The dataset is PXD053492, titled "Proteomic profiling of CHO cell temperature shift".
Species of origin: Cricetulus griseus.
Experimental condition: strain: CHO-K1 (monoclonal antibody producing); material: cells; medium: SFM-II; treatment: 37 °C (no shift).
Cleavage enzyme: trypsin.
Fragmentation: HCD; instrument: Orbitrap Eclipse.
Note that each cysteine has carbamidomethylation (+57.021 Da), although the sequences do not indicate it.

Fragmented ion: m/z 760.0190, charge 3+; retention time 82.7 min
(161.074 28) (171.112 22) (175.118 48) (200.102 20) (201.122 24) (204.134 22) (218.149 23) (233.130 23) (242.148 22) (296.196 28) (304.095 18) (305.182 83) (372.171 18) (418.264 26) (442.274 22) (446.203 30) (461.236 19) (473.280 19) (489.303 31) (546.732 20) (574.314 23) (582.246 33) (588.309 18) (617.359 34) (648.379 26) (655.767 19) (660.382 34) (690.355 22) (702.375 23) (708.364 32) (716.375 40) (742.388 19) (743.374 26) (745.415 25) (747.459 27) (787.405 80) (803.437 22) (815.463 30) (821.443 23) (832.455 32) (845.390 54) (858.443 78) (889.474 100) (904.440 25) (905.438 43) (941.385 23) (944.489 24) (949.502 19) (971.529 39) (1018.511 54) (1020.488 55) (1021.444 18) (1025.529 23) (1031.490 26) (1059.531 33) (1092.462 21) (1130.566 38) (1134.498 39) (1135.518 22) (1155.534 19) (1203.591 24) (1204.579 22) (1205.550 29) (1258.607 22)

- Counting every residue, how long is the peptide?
  22 residues in total.

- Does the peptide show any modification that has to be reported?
  Modifications to report: none.

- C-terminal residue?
  Residue: lysine (K).

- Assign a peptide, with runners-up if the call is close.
  GMDGIEELETGQEGSQQALSAK
Estimated probability: 99%

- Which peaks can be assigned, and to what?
  y9: 889.47
y3: 305.18
y10: 1018.51
y6: 617.36
y8: 832.46
y5: 489.30
a2: 161.07
y4: 418.26
y7: 745.42
y12: 1203.59
y2-17: 201.12
y2: 218.15
b3: 304.10

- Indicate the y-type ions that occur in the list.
  y2, y3, y4, y5, y6, y7, y8, y9, y10 and y12.

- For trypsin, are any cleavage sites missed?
  None present.

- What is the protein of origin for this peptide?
  Condensin complex subunit 1 (Ncapd2, A0A9J7GFE8), residues 1286 to 1307.